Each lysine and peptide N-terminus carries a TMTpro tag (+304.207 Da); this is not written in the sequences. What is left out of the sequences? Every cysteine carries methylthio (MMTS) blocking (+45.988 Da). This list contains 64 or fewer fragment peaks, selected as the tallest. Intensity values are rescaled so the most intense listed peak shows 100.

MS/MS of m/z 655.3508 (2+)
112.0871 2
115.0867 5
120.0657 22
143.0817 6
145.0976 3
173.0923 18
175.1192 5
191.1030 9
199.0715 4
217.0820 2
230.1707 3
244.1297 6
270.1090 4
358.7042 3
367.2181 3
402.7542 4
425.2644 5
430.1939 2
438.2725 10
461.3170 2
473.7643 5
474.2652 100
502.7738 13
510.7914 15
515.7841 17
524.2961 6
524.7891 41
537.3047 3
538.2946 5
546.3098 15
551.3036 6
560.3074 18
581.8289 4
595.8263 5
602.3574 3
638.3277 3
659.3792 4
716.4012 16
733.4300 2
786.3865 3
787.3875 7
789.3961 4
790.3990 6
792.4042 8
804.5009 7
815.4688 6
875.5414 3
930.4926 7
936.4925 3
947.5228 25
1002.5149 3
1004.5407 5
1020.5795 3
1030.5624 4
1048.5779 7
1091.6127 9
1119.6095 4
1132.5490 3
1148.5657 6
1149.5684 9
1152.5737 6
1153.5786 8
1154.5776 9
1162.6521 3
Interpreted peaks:
| m/z | ion |
|---|---|
| 120.0657 | y1 |
| 191.1030 | y2 |
| 461.3170 | b1 |
| 733.4300 | b5 |
| 367.2181 | b5 2+ |
| 947.5228 | b7 |
| 474.2652 | b7 2+ |
| 1048.5779 | b8 |
| 524.7891 | b8 2+ |
| 1119.6095 | b9 |
| 560.3074 | b9 2+ |
| 595.8263 | b10 2+ |
| 173.0923 | y2-H2O |
| 244.1297 | y3-H2O |
| 602.3574 | b3-NH3 |
| 659.3792 | b4-NH3 |
| 716.4012 | b5-NH3 |
| 358.7042 | b5-NH3 2+ |
| 815.4688 | b6-NH3 |
| 930.4926 | b7-NH3 |
| 1030.5624 | b8-H2O |
| 515.7841 | b8-H2O 2+ |
| 551.3036 | b9-H2O 2+ |
| 1020.5795 | a8 |
| 1091.6127 | a9 |
| 115.0867 | internal AA-CO |
| 143.0817 | internal AA |
| 199.0715 | internal DT-H2O |
| 217.0820 | internal DT |
| 112.0871 | immonium R-NH3 |
Sequences that fit:
  RGTGGVDTAAT, 99%
Modifications: only the fixed ones | Elemental formula: C47[13C]7H93N15[15N]2O20 | Mass error: -6.7 ppm | Explained intensity: 65% | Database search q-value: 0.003 | Species: Homo sapiens | Measured neutral mass: 1308.687 Da | Specificity: one end was not made by the enzyme | Order not shown by the fragments: G2-G5, V6-D7

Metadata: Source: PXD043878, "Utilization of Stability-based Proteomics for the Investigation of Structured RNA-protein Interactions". Sample source (organism): Homo sapiens. Experimental condition: strain: LNCaP; material: nuclear lysate. Digestion of the proteins employed trypsin. Acquisition: HCD on Orbitrap Exploris 480.